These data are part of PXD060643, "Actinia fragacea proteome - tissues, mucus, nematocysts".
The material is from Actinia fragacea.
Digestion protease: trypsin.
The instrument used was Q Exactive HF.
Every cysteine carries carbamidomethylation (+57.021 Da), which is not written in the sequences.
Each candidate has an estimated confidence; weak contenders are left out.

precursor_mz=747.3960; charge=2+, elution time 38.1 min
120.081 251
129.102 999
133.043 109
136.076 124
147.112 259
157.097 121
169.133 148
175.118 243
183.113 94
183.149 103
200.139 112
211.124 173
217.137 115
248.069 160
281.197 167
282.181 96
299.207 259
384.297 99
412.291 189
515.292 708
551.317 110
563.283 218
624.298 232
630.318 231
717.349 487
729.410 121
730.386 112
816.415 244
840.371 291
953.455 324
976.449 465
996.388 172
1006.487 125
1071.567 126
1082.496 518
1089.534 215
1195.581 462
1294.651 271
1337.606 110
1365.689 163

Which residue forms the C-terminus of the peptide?
Residue: lysine (K).

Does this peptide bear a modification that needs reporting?
None to report.

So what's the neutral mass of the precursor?
1492.777 Da [(m/z − 1.00728) × 2].

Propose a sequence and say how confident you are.
KAVIELTDSNFEK (0.99)

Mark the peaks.
imm(F) at 120.08, y1-H2O at 129.10, y1 at 147.11, b2-NH3 at 183.11, b2 at 200.14, b3-H2O at 281.20, b3-NH3 at 282.18, b3 at 299.21, a4 at 384.30, b4 at 412.29, y5 at 624.30, y7 at 840.37, y8 at 953.46, b10 at 1071.57, y9 at 1082.50, y10 at 1195.58, y11 at 1294.65, y12 at 1365.69

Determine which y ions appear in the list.
y1, y5, y7, y8, y9, y10, y11 and y12.

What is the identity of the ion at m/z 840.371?
The ion y7 gives the peak at m/z 840.371; it corresponds to the last 7 residues (TDSNFEK), charge 1+.

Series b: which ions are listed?
b2, b3, b4 and b10.